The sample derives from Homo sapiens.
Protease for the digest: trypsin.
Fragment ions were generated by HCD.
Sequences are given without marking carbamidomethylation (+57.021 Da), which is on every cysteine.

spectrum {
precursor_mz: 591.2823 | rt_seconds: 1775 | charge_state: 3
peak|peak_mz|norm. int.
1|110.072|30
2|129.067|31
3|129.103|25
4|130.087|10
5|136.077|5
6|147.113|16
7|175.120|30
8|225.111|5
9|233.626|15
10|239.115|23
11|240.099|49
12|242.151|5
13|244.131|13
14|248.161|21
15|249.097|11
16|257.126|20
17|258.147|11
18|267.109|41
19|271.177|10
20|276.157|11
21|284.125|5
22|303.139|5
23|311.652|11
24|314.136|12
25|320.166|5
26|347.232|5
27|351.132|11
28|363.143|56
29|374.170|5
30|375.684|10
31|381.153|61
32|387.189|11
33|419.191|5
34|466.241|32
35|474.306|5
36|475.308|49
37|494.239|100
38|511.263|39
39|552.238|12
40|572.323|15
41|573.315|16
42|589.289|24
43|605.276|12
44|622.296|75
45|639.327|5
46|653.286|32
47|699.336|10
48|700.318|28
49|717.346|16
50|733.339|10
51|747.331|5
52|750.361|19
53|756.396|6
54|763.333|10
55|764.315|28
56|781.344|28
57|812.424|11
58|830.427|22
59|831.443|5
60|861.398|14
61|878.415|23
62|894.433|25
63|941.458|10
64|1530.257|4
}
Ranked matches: {"HENIQQQLQTM[Oxidation]EEK": "secure"}
Mods: oxidation on M11
Elemental formula: C72H118N22O28S
Bonds covered: 11 of 13
Protein match: Intraflagellar transport protein 81 homolog (IFT81, Q8WYA0)
Protein positions: 439-452
Species: Homo sapiens
Peak annotations: [(147.113, "y1"), (276.157, "y2"), (552.238, "y4"), (653.286, "y5"), (781.344, "y6"), (894.433, "y7"), (267.109, "b2"), (381.153, "b3"), (494.239, "b4"), (622.296, "b5"), (311.652, "b5²⁺"), (750.361, "b6"), (375.684, "b6²⁺"), (878.415, "b7"), (129.103, "y1-H2O"), (130.087, "y1-NH3"), (258.147, "y2-H2O"), (387.189, "y3-H2O"), (589.289, "y5-CH4SO"), (717.346, "y6-CH4SO"), (763.333, "y6-H2O"), (764.315, "y6-NH3"), (830.427, "y7-CH4SO"), (249.097, "b2-H2O"), (363.143, "b3-H2O"), (605.276, "b5-NH3"), (303.139, "b5-NH3²⁺"), (733.339, "b6-NH3"), (861.398, "b7-NH3"), (239.115, "a2"), (466.241, "a4"), (242.151, "IQ internal"), (257.126, "QQ internal"), (110.072, "imm H")]